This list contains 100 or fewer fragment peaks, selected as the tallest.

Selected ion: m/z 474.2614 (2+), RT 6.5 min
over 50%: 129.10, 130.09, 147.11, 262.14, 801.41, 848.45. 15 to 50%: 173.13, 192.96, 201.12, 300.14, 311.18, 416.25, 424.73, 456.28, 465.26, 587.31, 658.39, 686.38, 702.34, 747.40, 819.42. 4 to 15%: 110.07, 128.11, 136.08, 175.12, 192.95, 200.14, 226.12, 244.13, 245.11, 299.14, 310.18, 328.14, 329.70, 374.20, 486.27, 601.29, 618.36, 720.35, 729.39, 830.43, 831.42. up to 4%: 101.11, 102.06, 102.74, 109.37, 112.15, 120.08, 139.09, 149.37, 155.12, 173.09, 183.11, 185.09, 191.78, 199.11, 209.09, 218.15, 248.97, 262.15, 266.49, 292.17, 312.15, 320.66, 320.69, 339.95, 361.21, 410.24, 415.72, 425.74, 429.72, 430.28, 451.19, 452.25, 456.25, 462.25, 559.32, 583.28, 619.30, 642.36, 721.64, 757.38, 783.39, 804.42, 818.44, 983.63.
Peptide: VTERTVDK
Probability correct: 99%
Other candidates: -
Modified residues: none
Monoisotopic mass: 946.5084 Da
Mass error: -0.1 ppm
Explained intensity: 69%
Cleavages seen: 7 of 7
Neutral mass: 946.508 Da
Peak assignments: 147.11 = y1; 801.41 = b7; 848.45 = y7; 130.09 = y1-17; 129.10 = y1-18; 262.14 = y2; 424.73 = y7(2+); 686.38 = b6; 747.40 = y6; 173.13 = a2; 658.39 = a6; 201.12 = b2; 587.31 = b5; 465.26 = precursor-18(2+); 830.43 = y7-18; 831.42 = y7-17; 618.36 = y5; 244.13 = y2-18; 486.27 = b4; 729.39 = y6-18; 245.11 = y2-17; 374.20 = y6(2+); 101.11 = K immonium; 559.32 = a5; 183.11 = b2-18; 462.25 = y4; 783.39 = b7-18; 415.72 = y7-18(2+); 312.15 = b3-18; 102.06 = E immonium; 361.21 = y3

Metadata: The analysed material came from Homo sapiens. Recorded for this sample: material: blood plasma; clinical group: obesity; extract: undepleted plasma digest. For digestion, trypsin was used. Precursors were fragmented using HCD.